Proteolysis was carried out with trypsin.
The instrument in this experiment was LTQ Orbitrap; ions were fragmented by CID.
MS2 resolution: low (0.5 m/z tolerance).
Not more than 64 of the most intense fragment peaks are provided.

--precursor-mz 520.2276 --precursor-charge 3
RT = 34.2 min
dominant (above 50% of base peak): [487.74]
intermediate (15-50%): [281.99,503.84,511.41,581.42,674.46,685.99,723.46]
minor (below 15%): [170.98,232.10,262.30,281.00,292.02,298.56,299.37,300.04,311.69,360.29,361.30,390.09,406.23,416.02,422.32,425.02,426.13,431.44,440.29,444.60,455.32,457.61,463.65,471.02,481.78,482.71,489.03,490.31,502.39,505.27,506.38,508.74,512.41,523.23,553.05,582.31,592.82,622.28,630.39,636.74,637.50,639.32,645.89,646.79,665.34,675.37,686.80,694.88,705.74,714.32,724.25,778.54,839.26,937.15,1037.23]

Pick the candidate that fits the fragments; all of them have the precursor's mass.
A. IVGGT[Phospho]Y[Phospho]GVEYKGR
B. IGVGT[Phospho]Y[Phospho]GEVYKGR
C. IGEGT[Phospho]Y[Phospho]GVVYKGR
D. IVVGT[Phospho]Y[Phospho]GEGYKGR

Result: C, IGEGT[Phospho]Y[Phospho]GVVYKGR.

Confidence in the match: firm, 99%
Ion assignments: b2 at 170.98, b3-H2O at 281.99, b3 at 300.04, y5++ at 311.69, y7++ at 390.09, b5-H3PO4 at 440.29, y11+++ at 463.65, prec-H3PO4+++ at 487.74, y8++ at 511.41, y9-H3PO4++ at 553.05, y10-H3PO4++ at 581.42, y5 at 622.28, y10++ at 630.39, y11-H3PO4++ at 645.89, y12-H3PO4++ at 674.46, y11-H2O++ at 685.99, y12++ at 723.46, y7 at 778.54, b8 at 937.15